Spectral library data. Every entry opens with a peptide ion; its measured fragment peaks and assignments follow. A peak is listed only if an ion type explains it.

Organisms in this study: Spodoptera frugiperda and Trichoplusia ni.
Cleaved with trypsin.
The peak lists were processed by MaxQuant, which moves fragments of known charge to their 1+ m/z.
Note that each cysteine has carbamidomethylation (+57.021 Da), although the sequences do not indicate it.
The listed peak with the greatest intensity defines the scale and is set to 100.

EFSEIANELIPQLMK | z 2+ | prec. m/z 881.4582
120.081;14.86 <Imm-F>, 129.102;7.54 <y(1)-H2O>, 130.086;5.17 <y(1)-NH3>,
147.113;11.37 <y(1)>, 186.088;3.09 <int. AN>, 189.087;2.58 <int. SE-CO>,
199.072;16.63 <int. SE-H2O>, 215.139;4.04 <int. EI-CO>, 217.082;26.86 <int. SE>,
226.119;19.42 <int. PQ>, 243.133;5.47 <int. EI>, 244.093;5.44 <int. NE>,
249.123;15.64 <a(2)>, 259.109;7.82 <b(2)-H2O>, 277.118;8.60 <b(2)>,
278.153;5.20 <y(2)>, 315.130;4.91 <int. ANE>, 330.166;5.98 <int. SEI>,
339.203;27.15 <int. IPQ>, 346.140;13.05 <b(3)-H2O>, 357.177;6.59 <int. NEL>,
364.149;4.83 <b(3)>, 391.237;12.68 <y(3)>, 428.215;5.71 <int. EIAN>,
470.243;9.38 <int. PQLM>, 475.185;9.86 <b(4)-H2O>, 588.265;3.24 <b(5)-H2O>,
616.349;100.00 <y(5)>, 729.435;8.94 <y(6)>, 842.520;4.97 <y(7)>,
902.380;3.79 <b(8)-H2O>, 1085.605;5.57 <y(9)>, 1156.642;9.92 <y(10)>
Conf.: high

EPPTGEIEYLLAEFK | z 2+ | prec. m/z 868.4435
120.081;41.34 <Imm-F>, 129.102;51.54 <y(1)-H2O>, 130.086;29.06 <y(1)-NH3>,
136.076;37.89 <Imm-Y>, 147.113;56.69 <y(1)>, 187.071;12.16 <int. GE>,
199.108;100.00 <a(2)>, 201.087;11.89 <int. AE>, 209.092;76.16 <b(2)-H2O>,
227.102;15.55 <b(2)>, 238.119;20.51 <int. PTG-H2O>, 243.134;14.76 <int. EI>,
256.129;13.05 <int. PTG>, 294.182;75.72 <y(2)>, 306.146;12.60 <b(3)-H2O>,
385.172;66.06 <int. PTGE>, 405.213;21.44 <y(3)-H2O>, 406.197;29.57 <y(3)-NH3>,
423.224;17.32 <y(3)>, 464.213;11.45 <b(5)-H2O>, 494.261;47.33 <y(4)>,
498.256;11.21 <y(8)-NH3^2>, 593.258;26.19 <b(6)-H2O>, 607.345;36.86 <y(5)>,
627.301;17.05 <int. PTGEIE>, 706.341;10.54 <b(7)-H2O>, 720.424;22.38 <y(6)>,
883.494;25.72 <y(7)>, 1012.536;33.28 <y(8)>, 1125.618;27.61 <y(9)>,
1311.692;25.33 <y(11)>, 1412.725;11.96 <y(12)>, 1509.790;17.84 <y(13)>,
1606.838;23.93 <y(14)>
Conf.: high